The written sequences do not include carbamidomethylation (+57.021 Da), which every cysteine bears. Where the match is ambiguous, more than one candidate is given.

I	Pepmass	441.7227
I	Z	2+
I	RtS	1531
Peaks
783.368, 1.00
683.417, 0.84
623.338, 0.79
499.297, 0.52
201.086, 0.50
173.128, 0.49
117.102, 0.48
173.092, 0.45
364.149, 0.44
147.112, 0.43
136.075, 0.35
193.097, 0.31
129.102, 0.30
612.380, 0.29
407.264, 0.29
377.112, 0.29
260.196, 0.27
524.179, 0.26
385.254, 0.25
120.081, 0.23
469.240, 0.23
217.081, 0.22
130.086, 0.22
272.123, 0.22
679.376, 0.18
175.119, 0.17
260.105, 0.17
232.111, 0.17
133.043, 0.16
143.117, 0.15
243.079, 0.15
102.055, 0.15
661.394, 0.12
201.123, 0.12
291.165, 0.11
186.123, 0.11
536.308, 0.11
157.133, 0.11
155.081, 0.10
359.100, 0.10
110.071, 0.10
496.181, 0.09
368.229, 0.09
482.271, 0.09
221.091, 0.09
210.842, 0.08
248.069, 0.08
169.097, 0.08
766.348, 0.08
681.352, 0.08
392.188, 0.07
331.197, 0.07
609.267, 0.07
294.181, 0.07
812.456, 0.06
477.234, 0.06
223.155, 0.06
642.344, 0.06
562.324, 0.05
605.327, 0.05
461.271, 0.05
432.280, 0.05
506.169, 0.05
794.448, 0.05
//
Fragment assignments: 147.112 = y1 +K, 260.196 = y2 +L, 407.264 = y3 +F, 536.308 = y4 +E, 623.338 = y5 +S, 783.368 = y6 +C, 392.188 = y6++, 260.105 = b2 +VC, 129.102 = y1-H2O, 130.086 = y1-NH3, 605.327 = y5-H2O, 766.348 = y6-NH3, 232.111 = a2, 359.100 = internal CSE-H2O, 364.149 = internal SEF, 377.112 = internal CSE, 477.234 = internal SEFL, 524.179 = internal CSEF, 102.055 = imm(E), 120.081 = imm(F), 133.043 = imm(C(cam))
Leading candidate: VCSEFLK 99%
PTMs: only the fixed ones
Precursor error: -1.0 ppm
Neutral mass: 881.431 Da

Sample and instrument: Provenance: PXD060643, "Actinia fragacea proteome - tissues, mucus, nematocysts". This one is from Actinia fragacea. The sample: extract: SDT buffer protein extract, trypsin digest. Digestion was done with trypsin. For these measurements the instrument was Q Exactive HF and fragmentation was done by HCD.